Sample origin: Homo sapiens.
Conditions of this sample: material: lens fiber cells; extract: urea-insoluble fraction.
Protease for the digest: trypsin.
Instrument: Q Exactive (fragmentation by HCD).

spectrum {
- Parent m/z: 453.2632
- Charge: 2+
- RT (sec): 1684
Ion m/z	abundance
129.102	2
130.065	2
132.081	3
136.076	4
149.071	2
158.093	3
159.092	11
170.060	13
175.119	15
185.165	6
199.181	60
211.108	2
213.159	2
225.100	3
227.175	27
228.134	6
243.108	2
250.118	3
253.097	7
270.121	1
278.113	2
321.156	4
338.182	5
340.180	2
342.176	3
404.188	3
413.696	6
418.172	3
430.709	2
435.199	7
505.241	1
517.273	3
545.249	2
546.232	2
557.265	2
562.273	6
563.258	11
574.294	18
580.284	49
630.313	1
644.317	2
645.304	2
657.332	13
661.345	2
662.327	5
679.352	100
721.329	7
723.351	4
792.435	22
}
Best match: LLVQNYR [confident]
Calculated monoisotopic mass: 904.5131 Da
Precursor mass error: -1.3 ppm
Explained intensity: 75%
Protein match: Carbonic anhydrase 14 (CA14, Q9ULX7)
Location: 258-264
Measured neutral mass: 904.512 Da
Order not fixed by the main ion series: Q4-N5
Fragment annotation: y1 +R (175.119); y2 +Y (338.182); y4 +QN (580.284); y5 +V (679.352); y5^2+ (340.180); y6 +L (792.435); b2 +LL (227.175); y1-NH3 (158.093); y2-NH3 (321.156); y3-NH3 (435.199); y4-H2O (562.273); y4-NH3 (563.258); y5-NH3 (662.327); a2 (199.181); internal-LV-CO (185.165); internal-LV (213.159); internal-VQ (228.134); internal-QN (243.108); internal-NY-CO (250.118); internal-NY (278.113); internal-VQN (342.176); internal-VQNY (505.241); Imm-Y (136.076)
Further peaks fit a co-eluting peptide: WM[+15.9949]GLNDR, 2+, precursor 454.21. Ions: y3 (404.188); y4 (517.273); y5 (574.294); y6 (721.329)